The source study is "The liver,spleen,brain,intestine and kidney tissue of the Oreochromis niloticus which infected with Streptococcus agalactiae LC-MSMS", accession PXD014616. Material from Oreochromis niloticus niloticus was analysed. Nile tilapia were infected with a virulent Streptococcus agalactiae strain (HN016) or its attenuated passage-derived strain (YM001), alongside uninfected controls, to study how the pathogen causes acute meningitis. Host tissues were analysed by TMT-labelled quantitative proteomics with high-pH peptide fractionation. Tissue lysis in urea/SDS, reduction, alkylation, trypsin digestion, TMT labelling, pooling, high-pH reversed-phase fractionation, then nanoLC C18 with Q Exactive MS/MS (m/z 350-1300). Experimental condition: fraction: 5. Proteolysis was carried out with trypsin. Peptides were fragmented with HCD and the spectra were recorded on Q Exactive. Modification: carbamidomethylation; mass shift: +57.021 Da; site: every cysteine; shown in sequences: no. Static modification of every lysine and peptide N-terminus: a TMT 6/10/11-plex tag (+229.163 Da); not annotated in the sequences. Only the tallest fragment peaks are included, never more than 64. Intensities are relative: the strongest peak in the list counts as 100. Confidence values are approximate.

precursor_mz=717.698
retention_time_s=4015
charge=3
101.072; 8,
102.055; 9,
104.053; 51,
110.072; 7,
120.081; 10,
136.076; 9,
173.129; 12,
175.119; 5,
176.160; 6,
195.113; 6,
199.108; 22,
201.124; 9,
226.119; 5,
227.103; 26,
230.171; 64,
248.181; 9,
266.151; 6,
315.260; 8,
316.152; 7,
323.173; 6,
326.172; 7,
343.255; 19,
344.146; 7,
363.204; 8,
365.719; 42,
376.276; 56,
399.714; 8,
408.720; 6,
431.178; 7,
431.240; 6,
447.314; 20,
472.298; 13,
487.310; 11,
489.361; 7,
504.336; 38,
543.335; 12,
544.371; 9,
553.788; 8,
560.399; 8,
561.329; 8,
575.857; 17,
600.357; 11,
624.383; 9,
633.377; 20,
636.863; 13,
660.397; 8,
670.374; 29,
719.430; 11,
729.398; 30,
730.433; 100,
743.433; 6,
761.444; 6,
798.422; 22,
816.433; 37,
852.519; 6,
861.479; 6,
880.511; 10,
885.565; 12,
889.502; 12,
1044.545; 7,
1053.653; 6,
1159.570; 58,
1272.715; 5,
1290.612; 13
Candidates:
#1 LEAGESIDDMMPEQK - 99%
Modified residues: only the fixed ones
Elemental formula: C85[13C]8H153N19[15N]2O32S2
Theoretical neutral mass: 2150.0641 Da
Intensity explained: 70%
Backbone bonds with an ion: 13 of 14
From protein: creatine kinase (CKB, A0A669CQJ5)
Neutral mass: 2150.072 Da
Peak assignments: 101.07 = Imm-Q, 102.06 = Imm-E, 104.05 = Imm-M, 173.13 = internal SI-CO, 199.11 = internal PE-CO, 201.12 = internal SI, 227.10 = internal PE, 230.17 = whole tag, 315.26 = a1+, 316.15 = internal SID, 343.26 = b1+, 344.15 = internal IDD, 365.72 = y4++, 376.28 = y1+, 431.18 = internal SIDD, 431.24 = y5++, 472.30 = b2+, 487.31 = y2-NH3+, 504.34 = y2+, 543.34 = b3+, 600.36 = b4+, 633.38 = y3+, 729.40 = b5+, 730.43 = y4+, 798.42 = b6-H2O+, 816.43 = b6+, 861.48 = y5+, 1044.55 = b8+, 1159.57 = b9+, 1290.61 = b10+